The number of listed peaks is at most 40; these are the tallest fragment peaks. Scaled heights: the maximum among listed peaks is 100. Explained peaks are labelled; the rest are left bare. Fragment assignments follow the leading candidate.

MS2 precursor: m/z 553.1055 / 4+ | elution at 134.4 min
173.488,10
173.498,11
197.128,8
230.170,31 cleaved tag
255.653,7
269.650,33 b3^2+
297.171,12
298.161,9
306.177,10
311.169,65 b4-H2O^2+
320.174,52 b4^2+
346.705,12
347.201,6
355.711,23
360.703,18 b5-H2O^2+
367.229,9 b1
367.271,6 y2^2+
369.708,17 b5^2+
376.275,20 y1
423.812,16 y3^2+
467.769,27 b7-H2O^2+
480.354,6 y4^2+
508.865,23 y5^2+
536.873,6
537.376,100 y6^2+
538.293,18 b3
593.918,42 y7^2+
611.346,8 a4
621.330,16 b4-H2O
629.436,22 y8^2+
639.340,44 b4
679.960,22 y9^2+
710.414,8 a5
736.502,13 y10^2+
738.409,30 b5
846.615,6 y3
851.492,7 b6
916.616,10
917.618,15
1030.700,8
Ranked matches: {"[TMT6plex]-HGNTVLTALGGILK[TMT6plex]K[TMT6plex]": "99%"}
Chemical formula: C92[13C]12H180N23[15N]3O25
Error: +0.1 ppm
Bond coverage: 13 of 14
Order not shown by the fragments: G2-N3

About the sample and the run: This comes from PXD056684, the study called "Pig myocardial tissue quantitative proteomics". This one is from Sus scrofa domesticus. The study asks how low cumulative doses of doxorubicin affect the myocardium of pigs with pre-existing left ventricular pressure overload from aortic banding. Sixteen pigs were split into control, doxorubicin, banding and banding plus doxorubicin groups, and the heart tissue was analysed by TMT10plex quantitative proteomics, with groups mixed within each multiplex run. Cleaved with trypsin. MS instrument: Orbitrap Fusion | fragmentation: HCD.